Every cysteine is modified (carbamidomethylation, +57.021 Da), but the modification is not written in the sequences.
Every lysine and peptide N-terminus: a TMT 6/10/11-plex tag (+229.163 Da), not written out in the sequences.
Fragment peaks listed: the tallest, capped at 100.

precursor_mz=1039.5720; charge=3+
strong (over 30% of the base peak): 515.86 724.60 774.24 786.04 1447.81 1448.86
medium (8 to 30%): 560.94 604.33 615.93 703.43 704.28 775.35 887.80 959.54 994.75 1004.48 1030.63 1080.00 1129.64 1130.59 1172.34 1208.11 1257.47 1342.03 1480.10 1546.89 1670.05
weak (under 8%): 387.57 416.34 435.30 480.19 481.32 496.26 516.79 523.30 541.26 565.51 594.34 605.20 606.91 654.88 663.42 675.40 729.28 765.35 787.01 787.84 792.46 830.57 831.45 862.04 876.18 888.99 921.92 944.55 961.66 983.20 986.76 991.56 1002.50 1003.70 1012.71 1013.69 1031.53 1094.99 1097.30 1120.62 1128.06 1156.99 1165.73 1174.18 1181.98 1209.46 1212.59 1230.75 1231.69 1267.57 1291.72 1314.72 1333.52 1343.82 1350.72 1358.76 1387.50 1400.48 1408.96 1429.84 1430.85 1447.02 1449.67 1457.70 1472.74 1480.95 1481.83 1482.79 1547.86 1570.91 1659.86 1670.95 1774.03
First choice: ASTDVAGQAVTINLVPTEEQAKPYR
How sure: 99%
Modified residues: only the fixed ones; Chemical formula: C131[13C]8H228N34[15N]2O44; Share of listed intensity explained: 72%; Backbone bonds with an ion: 19 of 24; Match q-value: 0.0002; Precursor neutral mass: 3115.694 Da; Residues whose order the peaks leave open: S2-T3, T17-E18, Q20-A21, P23-R25
Peak identities: 435.30 is y3, 515.86 is b9++, 560.94 is y7++, 604.33 is b4, 605.20 is b4 isotope, 615.93 is b11++, 703.43 is b5, 704.28 is b5 isotope, 724.60 is y10++, 774.24 is y11++, 786.04 is b14++, 792.46 is y4, 830.57 is y12++, 831.45 is b7, 887.80 is y13++, 959.54 is b8, 991.56 is y6, 994.75 is y15++, 1030.63 is b9, 1031.53 is b9 isotope, 1080.00 is y17++, 1120.62 is y7, 1129.64 is b10, 1130.59 is b10 isotope, 1172.34 is y19++, 1208.11 is y20++, 1230.75 is b11, 1231.69 is y8-H2O, 1257.47 is y21++, 1314.72 is y22++, 1342.03 is b22++, 1343.82 is b12, 1350.72 is y9, 1408.96 is y24++, 1447.81 is y10, 1448.86 is y10 isotope, 1546.89 is y11, 1547.86 is y11 isotope, 1570.91 is b14, 1670.05 is b15, 1670.95 is b15 isotope, 1774.03 is y13

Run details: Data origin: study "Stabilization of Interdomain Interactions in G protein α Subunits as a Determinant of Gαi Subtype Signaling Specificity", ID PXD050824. The sample analysed here came from Homo sapiens. The peptides result from digestion with trypsin. Recorded with CID fragmentation (instrument: Orbitrap Fusion). The fragment scans are low resolution (about ±0.5 m/z).